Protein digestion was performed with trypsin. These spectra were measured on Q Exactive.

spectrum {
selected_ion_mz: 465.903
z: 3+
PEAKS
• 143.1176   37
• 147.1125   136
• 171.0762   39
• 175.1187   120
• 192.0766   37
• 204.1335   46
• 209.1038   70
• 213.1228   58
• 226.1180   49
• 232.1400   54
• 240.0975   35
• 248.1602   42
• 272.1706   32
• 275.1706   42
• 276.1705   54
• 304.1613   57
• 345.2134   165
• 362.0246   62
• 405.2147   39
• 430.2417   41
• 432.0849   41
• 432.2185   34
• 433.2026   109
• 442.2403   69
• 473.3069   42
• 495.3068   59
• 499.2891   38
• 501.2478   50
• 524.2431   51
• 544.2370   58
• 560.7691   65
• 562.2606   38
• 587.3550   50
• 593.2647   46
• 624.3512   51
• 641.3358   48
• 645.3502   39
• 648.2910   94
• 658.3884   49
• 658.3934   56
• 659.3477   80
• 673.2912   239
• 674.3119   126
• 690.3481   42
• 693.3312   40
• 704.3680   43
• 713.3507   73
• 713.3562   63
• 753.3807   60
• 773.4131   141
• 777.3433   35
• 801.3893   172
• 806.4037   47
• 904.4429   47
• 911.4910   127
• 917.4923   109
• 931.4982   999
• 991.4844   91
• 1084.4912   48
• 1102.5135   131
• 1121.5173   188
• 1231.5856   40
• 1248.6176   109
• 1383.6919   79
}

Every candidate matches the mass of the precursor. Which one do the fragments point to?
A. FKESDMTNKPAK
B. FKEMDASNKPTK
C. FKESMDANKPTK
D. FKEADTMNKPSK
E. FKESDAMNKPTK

Final answer: C, FKESMDANKPTK.

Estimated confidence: 99%
Matched peaks:
147.1125,y1
248.1602,y2
345.2134,y3
473.3069,y4
587.3550,y5
658.3884,y6
773.4131,y7
904.4429,y8
991.4844,y9
560.7691,y10++
1248.6176,y11
276.1705,b2
405.2147,b3
1102.5135,y10-H2O
1231.5856,b11-H2O